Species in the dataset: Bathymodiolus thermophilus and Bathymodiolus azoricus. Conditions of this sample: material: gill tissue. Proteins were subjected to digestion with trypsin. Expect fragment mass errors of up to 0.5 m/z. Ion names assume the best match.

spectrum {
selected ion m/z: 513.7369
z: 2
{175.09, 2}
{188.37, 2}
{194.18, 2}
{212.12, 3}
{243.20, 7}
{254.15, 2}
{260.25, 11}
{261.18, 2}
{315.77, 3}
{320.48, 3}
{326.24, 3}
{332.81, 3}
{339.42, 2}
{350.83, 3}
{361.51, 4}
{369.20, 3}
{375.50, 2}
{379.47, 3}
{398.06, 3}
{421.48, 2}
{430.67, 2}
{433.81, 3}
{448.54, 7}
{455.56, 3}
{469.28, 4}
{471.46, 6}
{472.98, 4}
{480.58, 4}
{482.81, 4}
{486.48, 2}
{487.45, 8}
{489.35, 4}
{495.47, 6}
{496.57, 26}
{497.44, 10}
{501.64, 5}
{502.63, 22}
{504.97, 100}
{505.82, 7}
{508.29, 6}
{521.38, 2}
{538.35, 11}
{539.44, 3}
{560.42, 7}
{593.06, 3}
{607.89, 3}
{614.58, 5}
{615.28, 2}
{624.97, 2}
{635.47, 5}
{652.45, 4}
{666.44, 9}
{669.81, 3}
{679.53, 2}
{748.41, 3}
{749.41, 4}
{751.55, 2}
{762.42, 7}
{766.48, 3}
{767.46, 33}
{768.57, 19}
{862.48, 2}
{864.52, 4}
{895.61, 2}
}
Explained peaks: 538.35 = y4, 666.44 = y5 +Q, 767.46 = y6 +T, 895.61 = y7 +Q, 260.25 = b2 +MQ, 489.35 = b4 +TQ, 652.45 = b5 +Y, 766.48 = b6 +N, 635.47 = b5-NH3, 748.41 = b6-H2O, 504.97 = precursor-H2O++, 539.44 = y4 M+1, 768.57 = y6 M+1
Candidate sequences:
#1 MQTQYNNK | almost certain
Modified residues: none; Formula: C42H67N13O15S; Share of listed intensity explained: 48%; Cleavages seen: 6 of 7; Precursor neutral mass: 1025.459 Da; Residues the ladder does not order: N7-K8